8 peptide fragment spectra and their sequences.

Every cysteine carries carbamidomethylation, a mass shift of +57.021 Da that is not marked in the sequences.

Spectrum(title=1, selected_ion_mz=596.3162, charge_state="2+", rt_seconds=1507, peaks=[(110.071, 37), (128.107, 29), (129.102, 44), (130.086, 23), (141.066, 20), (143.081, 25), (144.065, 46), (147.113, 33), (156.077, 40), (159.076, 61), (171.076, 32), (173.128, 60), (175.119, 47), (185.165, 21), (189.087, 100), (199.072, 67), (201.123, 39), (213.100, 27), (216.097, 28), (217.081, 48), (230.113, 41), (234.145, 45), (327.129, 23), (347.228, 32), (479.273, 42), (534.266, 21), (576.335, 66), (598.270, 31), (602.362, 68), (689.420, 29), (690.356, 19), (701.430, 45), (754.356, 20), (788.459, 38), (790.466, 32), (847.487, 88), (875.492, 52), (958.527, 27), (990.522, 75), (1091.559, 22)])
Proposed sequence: DTQGTLTQLSK
Probability correct: 99%
Mods: none
Calculated monoisotopic mass: 1190.6143 Da
Fragment annotation:
129.102  y1-H2O
130.086  y1-NH3
147.113  y1
189.087  a2
199.072  b2-H2O
217.081  b2
234.145  y2
327.129  b3-H2O
347.228  y3
479.273  y9-H2O++
576.335  y5
689.420  y6
790.466  y7
847.487  y8
958.527  y9-NH3

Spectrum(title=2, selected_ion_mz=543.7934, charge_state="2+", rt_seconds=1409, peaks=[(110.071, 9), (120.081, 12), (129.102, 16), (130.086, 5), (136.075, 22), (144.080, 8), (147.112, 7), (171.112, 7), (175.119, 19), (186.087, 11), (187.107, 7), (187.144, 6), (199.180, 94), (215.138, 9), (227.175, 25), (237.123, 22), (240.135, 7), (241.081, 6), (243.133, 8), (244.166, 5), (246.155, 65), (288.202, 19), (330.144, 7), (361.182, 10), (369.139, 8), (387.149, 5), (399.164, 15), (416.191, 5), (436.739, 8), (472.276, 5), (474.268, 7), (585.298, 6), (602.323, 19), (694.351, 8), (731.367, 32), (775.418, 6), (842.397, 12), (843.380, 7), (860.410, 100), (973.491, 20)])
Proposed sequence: IIEEQLDAR
Probability correct: 99%
Mods: none
Calculated monoisotopic mass: 1085.5717 Da
Fragment annotation:
175.119  y1
199.180  a2
215.138  internal-IE-CO
227.175  b2
243.133  internal-IE
246.155  y2
361.182  y3
369.139  internal-EEQ-H2O
387.149  internal-EEQ
474.268  y4
585.298  y5-NH3
602.323  y5
731.367  y6
842.397  y7-H2O
843.380  y7-NH3
860.410  y7
973.491  y8

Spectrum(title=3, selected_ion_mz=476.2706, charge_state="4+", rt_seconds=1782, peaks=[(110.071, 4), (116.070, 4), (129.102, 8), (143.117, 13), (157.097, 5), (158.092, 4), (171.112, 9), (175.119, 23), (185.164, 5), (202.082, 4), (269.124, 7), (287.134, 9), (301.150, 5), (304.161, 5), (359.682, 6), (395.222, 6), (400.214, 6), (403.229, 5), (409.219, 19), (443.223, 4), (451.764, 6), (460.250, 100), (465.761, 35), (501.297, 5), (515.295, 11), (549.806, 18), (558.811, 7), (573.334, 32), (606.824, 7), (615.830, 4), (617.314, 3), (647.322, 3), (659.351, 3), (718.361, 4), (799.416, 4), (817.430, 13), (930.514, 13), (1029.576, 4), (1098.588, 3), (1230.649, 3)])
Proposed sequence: AVTAHHTVLVSNVIGVER
Probability correct: 99%
Mods: none
Calculated monoisotopic mass: 1901.0483 Da
Fragment annotation:
110.071  imm H
129.102  internal-GV-CO
143.117  a2
157.097  internal-GV
158.092  y1-NH3
171.112  b2
175.119  y1
202.082  internal-SN
287.134  y2-NH3
301.150  internal-VSN
304.161  y2
359.682  b7++
400.214  b8-H2O++
403.229  y3
409.219  b8++
443.223  y4-NH3
460.250  y4
465.761  b9++
515.295  b10++
549.806  b11-H2O++
558.811  b11++
573.334  y5
606.824  b12-H2O++
615.830  b12++
617.314  b6
718.361  b7
799.416  b8-H2O
817.430  b8
930.514  b9
1029.576  b10
1230.649  b12

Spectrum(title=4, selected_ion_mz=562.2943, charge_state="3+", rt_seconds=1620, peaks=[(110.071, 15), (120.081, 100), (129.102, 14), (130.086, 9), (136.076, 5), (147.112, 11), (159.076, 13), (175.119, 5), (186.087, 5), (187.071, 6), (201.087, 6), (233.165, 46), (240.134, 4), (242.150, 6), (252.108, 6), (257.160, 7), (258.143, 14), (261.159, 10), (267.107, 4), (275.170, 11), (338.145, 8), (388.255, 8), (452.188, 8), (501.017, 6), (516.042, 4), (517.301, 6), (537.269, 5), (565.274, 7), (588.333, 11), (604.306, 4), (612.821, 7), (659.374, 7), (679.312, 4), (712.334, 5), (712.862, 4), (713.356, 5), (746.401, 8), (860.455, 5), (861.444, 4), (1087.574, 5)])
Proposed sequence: FLAEHNLNSAAEIQK
Probability correct: 99%
Mods: none
Calculated monoisotopic mass: 1683.8580 Da
Fragment annotation:
110.071  imm H
120.081  imm F
129.102  y1-H2O
130.086  y1-NH3
147.112  y1
159.076  internal-SA
201.087  internal-AE
233.165  a2
242.150  internal-IQ
252.108  internal-HN
257.160  y2-H2O
258.143  y2-NH3
261.159  b2
267.107  internal-EH
275.170  y2
338.145  internal-AEH
388.255  y3
452.188  internal-AEHN
517.301  y4
588.333  y5
604.306  y11-NH3++
612.821  y11++
659.374  y6
712.334  b6
712.862  y13++
746.401  y7
860.455  y8
1087.574  y10

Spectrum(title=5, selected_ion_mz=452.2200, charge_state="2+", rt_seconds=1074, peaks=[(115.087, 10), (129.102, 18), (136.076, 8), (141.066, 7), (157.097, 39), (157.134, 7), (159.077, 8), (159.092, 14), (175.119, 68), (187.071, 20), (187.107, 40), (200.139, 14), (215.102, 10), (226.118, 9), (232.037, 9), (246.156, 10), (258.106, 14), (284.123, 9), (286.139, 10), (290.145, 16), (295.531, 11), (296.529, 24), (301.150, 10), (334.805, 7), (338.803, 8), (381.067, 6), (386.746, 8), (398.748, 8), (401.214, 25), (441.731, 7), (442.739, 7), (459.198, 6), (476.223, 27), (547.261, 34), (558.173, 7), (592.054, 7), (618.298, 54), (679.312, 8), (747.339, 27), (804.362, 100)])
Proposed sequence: VGEAAWDR
Probability correct: 99%
Mods: none
Calculated monoisotopic mass: 902.4246 Da
Fragment annotation:
129.102  a2
157.097  b2
159.077  internal-GE-CO
159.092  imm W
175.119  y1
187.071  internal-GE
258.106  internal-GEA
286.139  b3
290.145  y2
459.198  y3-NH3
476.223  y3
547.261  y4
618.298  y5
747.339  y6
804.362  y7

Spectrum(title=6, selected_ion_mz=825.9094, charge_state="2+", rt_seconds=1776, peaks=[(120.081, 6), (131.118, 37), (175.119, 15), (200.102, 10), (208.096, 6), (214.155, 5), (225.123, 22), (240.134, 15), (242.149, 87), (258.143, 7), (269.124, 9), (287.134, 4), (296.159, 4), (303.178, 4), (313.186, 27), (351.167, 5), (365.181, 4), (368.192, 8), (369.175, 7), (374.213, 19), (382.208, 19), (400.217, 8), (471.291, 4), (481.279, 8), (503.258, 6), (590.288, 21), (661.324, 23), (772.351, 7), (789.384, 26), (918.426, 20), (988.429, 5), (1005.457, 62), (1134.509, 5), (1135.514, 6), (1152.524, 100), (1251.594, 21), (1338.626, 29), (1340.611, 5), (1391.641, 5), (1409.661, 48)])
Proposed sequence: LQASVFSEQASEAQR
Probability correct: 99%
Mods: none
Calculated monoisotopic mass: 1649.8009 Da
Fragment annotation:
120.081  imm F
175.119  y1
200.102  internal-QA
214.155  a2
225.123  b2-NH3
240.134  internal-ASV-H2O
242.149  b2
258.143  internal-ASV
269.124  internal-QAS-H2O
287.134  internal-QAS
296.159  b3-NH3
303.178  y2
313.186  b3
374.213  y3
382.208  b4-H2O
400.217  b4
481.279  b5-H2O
503.258  y4
590.288  y5
661.324  y6
772.351  y7-NH3
789.384  y7
918.426  y8
988.429  y9-NH3
1005.457  y9
1134.509  y10-H2O
1135.514  y10-H2O 13C
1152.524  y10
1251.594  y11
1338.626  y12
1391.641  y13-H2O
1409.661  y13

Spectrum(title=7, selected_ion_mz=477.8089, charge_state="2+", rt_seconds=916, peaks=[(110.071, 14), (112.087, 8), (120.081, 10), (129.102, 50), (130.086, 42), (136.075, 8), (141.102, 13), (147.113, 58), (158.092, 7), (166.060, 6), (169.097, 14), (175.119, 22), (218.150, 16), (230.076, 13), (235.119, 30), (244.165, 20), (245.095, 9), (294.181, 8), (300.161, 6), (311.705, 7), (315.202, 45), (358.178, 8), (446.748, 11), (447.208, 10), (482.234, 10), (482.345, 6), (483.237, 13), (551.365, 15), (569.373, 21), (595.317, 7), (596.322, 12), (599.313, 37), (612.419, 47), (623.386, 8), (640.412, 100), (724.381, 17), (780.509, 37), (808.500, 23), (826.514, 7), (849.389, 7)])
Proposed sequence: RVIISAPAK
Probability correct: 99%
Mods: none
Calculated monoisotopic mass: 953.6022 Da
Fragment annotation:
112.087  imm R-NH3
129.102  y1-H2O
130.086  y1-NH3
141.102  internal-AP-CO
147.113  y1
169.097  internal-AP
218.150  y2
311.705  b6-H2O++
315.202  y3
482.345  b4
551.365  b5-H2O
569.373  b5
612.419  a6
623.386  b6-NH3
640.412  b6
780.509  a8
808.500  b8

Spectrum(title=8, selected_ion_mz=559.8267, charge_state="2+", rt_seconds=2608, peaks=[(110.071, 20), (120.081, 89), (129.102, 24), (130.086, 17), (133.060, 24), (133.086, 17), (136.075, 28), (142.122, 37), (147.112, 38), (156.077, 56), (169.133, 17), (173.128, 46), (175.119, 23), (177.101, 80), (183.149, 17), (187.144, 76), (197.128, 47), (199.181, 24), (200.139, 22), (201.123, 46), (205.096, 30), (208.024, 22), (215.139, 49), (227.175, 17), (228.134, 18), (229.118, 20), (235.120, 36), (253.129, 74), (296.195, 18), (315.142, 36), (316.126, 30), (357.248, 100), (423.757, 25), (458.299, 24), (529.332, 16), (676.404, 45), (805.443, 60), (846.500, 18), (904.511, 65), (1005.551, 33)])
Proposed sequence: ITVEFATPIK
Probability correct: 99%
Mods: none
Calculated monoisotopic mass: 1117.6383 Da
Fragment annotation:
120.081  imm F
129.102  y1-H2O
130.086  y1-NH3
147.112  y1
173.128  internal-TV-CO
187.144  a2
197.128  b2-H2O
201.123  internal-TV
215.139  b2
229.118  internal-VE
296.195  b3-H2O
357.248  y3
458.299  y4
529.332  y5
676.404  y6
805.443  y7
904.511  y8
1005.551  y9

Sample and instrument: Proteins were digested with trypsin. The fragmentation method was HCD, and the measurements were made on Q Exactive.